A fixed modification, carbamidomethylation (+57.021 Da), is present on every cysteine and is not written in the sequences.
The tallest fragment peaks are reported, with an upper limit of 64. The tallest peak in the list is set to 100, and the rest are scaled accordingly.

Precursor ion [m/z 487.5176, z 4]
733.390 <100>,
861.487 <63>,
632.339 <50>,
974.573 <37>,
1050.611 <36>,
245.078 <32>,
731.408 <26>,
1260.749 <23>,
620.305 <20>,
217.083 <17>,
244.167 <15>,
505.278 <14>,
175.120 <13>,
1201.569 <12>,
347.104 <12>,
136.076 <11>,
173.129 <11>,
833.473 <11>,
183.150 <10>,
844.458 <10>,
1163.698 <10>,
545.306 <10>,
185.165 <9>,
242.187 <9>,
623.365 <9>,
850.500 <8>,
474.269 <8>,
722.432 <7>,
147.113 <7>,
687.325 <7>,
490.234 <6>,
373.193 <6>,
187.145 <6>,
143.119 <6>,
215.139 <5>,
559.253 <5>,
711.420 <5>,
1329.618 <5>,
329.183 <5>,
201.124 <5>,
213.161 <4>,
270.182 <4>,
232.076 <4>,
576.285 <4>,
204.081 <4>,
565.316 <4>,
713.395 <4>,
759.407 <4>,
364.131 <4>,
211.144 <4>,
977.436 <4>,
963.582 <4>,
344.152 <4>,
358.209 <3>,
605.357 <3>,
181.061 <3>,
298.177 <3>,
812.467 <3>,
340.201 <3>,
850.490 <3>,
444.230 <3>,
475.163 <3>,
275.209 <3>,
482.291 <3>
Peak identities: 147.113 y(1), 275.209 y(2), 623.365 y(5), 722.432 y(6), 850.490 y(7), 963.582 y(8), 482.291 y(8)++, 1050.611 y(9), 1163.698 y(10), 1260.749 y(11), 213.161 b(2), 373.193 b(3), 444.230 b(4), 559.253 b(5), 687.325 b(6), 833.473 y(7)-NH3, 185.165 a(2), 298.177 internal PLS, 329.183 internal SIQ, 340.201 internal PNK, 347.104 internal CAD, 475.163 internal CADQ
Peptide: VLCADQPLSIQVHPNKK
Match confidence: 0.99
Runners-up: none
Mods: only the fixed ones; Molecular formula: C85H143N25O25S; Cleavages seen: 13 of 16; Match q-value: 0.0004; Precursor neutral mass: 1946.041 Da

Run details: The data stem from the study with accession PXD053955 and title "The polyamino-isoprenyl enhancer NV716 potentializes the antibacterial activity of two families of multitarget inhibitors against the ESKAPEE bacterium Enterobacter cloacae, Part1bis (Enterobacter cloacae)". This one is from Enterobacter cloacae. Conditions of this sample: strain: ATCC 23355; material: cell lysate; extract: streptavidin enrichment of click-labelled proteins. Digestion protease: trypsin. Run on Q Exactive Plus. These are deconvoluted peaks, so an ion of higher charge, the precursor included, can appear at its 1+ m/z.